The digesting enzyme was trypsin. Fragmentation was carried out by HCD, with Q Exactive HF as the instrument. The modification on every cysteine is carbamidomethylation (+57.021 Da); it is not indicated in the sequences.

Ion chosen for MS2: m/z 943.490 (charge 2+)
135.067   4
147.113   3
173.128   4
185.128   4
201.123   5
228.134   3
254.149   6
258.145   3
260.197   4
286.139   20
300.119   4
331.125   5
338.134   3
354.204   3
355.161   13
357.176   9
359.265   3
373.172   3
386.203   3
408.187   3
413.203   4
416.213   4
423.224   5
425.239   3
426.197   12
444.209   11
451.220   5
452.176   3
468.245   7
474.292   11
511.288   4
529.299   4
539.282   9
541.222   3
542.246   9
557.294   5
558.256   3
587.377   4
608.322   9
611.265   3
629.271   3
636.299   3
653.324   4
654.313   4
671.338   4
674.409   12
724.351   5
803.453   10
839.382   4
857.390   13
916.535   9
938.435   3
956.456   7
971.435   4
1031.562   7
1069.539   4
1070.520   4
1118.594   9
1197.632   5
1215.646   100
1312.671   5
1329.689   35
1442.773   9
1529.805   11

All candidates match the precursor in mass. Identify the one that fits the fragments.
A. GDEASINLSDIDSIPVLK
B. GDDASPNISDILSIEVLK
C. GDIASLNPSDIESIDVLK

C, GDIASLNPSDIESIDVLK. b and y ion matches: 3 for A, 3 for B and 20 for C.

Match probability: 99%
Fragment annotation: 147.113 [y1], 173.128 [int SL-28], 185.128 [int IA], 201.123 [int SL], 228.134 [int LN], 258.145 [a3], 260.197 [y2], 286.139 [b3], 300.119 [int PSD], 357.176 [b4], 359.265 [y3], 386.203 [int ASLN], 413.203 [int PSDI], 416.213 [a5], 426.197 [b5-18], 444.209 [b5], 474.292 [y4], 529.299 [a6], 539.282 [b6-18], 542.246 [int PSDIE], 557.294 [b6], 587.377 [y5], 608.322 [y11(2+)], 653.324 [b7-18], 654.313 [b7-17], 671.338 [b7], 674.409 [y6], 803.453 [y7], 916.535 [y8], 1031.562 [y9], 1118.594 [y10], 1197.632 [y11-18], 1215.646 [y11], 1312.671 [y12-17], 1329.689 [y12], 1442.773 [y13], 1529.805 [y14]